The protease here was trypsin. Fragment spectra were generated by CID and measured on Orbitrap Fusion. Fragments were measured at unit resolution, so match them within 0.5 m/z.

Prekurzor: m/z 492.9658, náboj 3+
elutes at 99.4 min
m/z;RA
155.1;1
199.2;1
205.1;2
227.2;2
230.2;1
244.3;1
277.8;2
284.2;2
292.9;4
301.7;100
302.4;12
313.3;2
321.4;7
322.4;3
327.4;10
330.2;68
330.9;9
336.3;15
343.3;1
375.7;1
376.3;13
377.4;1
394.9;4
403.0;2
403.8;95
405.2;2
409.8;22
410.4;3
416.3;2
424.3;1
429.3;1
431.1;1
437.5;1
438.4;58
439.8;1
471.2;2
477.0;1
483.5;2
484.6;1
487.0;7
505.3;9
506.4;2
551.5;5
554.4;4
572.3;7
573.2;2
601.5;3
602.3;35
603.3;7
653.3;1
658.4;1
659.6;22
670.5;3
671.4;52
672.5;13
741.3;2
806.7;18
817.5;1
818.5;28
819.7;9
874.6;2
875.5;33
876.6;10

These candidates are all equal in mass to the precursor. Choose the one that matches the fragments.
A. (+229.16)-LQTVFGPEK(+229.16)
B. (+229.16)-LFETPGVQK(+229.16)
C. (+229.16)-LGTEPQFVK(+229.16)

Chosen: A ((+229.16)-LQTVFGPEK(+229.16)). Totals of matched b and y ions: 14 for A, 8 for B and 4 for C.

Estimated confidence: 99%
Annotation: y3++ (301.7) | y5++ (403.8) | y4++ (330.2) | b6++ (438.4) | b4+ (671.4) | y3+ (602.3) | b6+ (875.5) | b5+ (818.5) | b5++ (409.8) | y4+ (659.6) | y5+ (806.7) | b4++ (336.3) | y1+ (376.3) | b4+ iso1 (672.5) | b6+ iso1 (876.6) | b4-H2O++ (327.4) | y2+ (505.3) | y3+ iso1 (603.3) | b3+ (572.3) | b8++ (551.5) | y5-H2O++ (394.9) | b3-H2O+ (554.4) | b3+ iso1 (573.2) | y2+ iso1 (506.4) | y1+ iso1 (377.4)